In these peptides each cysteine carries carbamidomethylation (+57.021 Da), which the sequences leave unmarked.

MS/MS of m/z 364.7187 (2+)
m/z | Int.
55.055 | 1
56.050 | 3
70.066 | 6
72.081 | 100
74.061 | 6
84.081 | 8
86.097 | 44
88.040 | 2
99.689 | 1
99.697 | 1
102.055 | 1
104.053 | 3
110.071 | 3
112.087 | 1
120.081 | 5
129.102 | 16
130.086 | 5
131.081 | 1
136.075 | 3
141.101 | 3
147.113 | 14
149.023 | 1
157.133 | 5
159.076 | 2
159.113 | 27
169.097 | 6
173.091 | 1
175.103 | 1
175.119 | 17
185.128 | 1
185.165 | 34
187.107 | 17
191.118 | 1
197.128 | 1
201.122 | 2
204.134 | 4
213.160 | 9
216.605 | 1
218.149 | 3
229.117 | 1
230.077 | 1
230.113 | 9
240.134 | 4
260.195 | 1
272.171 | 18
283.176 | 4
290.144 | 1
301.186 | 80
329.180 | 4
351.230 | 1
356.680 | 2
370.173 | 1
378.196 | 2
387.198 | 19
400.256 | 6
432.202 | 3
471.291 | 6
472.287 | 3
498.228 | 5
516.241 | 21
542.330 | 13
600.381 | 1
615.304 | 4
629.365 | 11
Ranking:
1) VSAAVPGK, 0.99
Chemical formula: C32H57N9O10; Mass error: +0.0 ppm; Explained intensity: 59%; Bond coverage: 7 of 7; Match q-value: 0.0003; Neutral mass: 727.423 Da
Fragment assignments: 147.113: y1, 204.134: y2, 301.186: y3, 400.256: y4, 471.291: y5, 542.330: y6, 629.365: y7, 187.107: b2, 329.180: b4, 129.102: y1-H2O, 130.086: y1-NH3, 283.176: y3-H2O, 169.097: b2-H2O, 240.134: b3-H2O, 159.113: a2, 131.081: int(SA-CO), 159.076: int(SA), 197.128: int(VP), 230.113: int(SAA), 70.066: Imm-P, 72.081: Imm-V, 84.081: Imm-K-NH3

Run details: Proteolysis was carried out with trypsin.